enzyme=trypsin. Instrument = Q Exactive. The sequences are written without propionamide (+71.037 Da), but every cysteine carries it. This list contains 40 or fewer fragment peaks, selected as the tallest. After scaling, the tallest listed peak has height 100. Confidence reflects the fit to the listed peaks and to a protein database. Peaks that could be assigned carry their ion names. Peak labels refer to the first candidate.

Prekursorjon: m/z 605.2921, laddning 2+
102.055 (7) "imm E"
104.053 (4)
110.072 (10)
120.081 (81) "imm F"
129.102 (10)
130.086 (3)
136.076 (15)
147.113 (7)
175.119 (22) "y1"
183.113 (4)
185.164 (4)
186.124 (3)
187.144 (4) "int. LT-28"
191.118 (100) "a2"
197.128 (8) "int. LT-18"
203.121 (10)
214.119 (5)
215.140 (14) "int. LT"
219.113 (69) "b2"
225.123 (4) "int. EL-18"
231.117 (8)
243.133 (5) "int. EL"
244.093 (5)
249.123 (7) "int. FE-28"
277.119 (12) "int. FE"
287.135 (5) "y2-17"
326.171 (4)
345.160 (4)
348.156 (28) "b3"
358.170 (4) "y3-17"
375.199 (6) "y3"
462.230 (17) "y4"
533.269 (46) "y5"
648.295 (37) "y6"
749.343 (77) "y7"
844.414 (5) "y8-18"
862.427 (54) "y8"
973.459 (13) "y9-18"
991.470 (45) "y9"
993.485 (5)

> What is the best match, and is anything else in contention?
AFELTDASAER
ID confidence: 0.99

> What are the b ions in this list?
b2 and b3.